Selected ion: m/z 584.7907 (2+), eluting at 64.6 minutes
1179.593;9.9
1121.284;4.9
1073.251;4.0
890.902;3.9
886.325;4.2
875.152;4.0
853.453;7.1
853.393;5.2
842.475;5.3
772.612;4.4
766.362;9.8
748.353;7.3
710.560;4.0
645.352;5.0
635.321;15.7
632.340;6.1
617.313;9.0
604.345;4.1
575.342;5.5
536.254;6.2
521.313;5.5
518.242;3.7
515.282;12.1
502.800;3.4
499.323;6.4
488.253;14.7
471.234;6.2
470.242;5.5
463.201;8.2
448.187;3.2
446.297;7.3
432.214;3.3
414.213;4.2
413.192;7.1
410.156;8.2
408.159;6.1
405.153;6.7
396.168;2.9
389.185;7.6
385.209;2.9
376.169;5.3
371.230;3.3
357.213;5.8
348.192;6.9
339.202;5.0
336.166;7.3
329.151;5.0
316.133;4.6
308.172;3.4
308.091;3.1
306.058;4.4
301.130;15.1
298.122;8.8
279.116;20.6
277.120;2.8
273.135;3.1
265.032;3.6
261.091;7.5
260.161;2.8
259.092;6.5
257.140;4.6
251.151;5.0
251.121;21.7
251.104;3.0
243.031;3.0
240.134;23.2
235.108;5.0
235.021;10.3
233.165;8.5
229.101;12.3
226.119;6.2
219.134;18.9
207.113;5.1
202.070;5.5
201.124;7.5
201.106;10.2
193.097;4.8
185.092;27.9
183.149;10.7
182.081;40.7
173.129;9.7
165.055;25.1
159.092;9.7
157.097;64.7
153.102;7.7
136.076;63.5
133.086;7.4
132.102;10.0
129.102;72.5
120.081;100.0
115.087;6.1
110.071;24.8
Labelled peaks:
| m/z | ion |
|---|---|
| 132.102 | y1+ +L |
| 219.134 | y2+ +S |
| 446.297 | y4+ +KV |
| 575.342 | y5+ +E |
| 853.453 | y7+ +FM |
| 185.092 | b2+ +SP |
| 316.133 | b3+ +M |
| 463.201 | b4+ +F |
| 201.124 | y2-H2O+ |
| 298.122 | b3-H2O+ |
| 157.097 | a2+ |
| 339.202 | internal EKV-H2O |
| 357.213 | internal EKV |
| 376.169 | internal PMF |
| 389.185 | internal MEK |
| 408.159 | internal FME |
| 410.156 | internal MFM |
| 488.253 | internal MEKV |
| 536.254 | internal FMEK |
| 120.081 | immonium F |
Hits:
1. SPMFMEKVSL | high
Mods: none; Theoretical neutral mass: 1167.5668 Da; Mass error: +0.0 ppm; Cleavages seen: 7 of 9; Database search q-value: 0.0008; Precursor neutral mass: 1167.567 Da

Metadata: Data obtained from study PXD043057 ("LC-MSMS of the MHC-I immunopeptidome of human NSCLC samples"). Sampled organism(s): Homo sapiens. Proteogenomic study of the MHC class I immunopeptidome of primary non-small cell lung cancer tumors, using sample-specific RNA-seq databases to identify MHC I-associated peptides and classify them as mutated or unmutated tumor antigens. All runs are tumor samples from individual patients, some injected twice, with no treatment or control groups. Conditions of this sample: material: lung tumor tissue; clinical group: non-small cell lung carcinoma; extract: MHC class I immunoprecipitation (W6/32), eluted peptides. Take into account that no protease digestion was applied to these peptides. Note that the instrument was orbitrap.